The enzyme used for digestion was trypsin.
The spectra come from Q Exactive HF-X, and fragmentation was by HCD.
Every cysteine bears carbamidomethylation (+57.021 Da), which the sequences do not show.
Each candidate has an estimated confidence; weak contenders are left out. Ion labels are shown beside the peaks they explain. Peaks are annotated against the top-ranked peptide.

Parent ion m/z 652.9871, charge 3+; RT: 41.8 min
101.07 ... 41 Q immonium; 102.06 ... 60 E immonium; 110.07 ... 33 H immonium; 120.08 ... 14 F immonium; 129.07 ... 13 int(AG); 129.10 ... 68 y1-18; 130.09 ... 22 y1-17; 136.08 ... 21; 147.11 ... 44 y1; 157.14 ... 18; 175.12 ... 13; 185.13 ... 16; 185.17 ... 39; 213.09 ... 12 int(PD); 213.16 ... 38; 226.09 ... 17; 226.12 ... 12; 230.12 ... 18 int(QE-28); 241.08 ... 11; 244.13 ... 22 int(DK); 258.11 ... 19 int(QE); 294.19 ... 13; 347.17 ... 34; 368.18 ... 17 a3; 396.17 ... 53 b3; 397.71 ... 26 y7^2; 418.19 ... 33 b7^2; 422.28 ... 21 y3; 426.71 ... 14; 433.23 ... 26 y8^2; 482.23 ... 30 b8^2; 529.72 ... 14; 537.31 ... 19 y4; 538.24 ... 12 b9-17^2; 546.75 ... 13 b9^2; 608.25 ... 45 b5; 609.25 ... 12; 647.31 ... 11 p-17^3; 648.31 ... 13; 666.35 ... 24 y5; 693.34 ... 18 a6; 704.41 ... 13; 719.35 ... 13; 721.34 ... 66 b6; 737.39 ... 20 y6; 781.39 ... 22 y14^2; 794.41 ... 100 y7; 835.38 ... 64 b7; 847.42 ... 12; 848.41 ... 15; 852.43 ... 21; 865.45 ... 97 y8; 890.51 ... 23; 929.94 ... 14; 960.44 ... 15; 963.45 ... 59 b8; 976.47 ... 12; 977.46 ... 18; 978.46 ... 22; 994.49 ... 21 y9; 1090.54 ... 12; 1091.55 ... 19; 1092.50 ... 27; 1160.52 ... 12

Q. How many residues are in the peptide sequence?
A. Residues: 17.

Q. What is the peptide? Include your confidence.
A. (-17.03)-QFHPDINQEAGAEDKFK (confidence 0.90)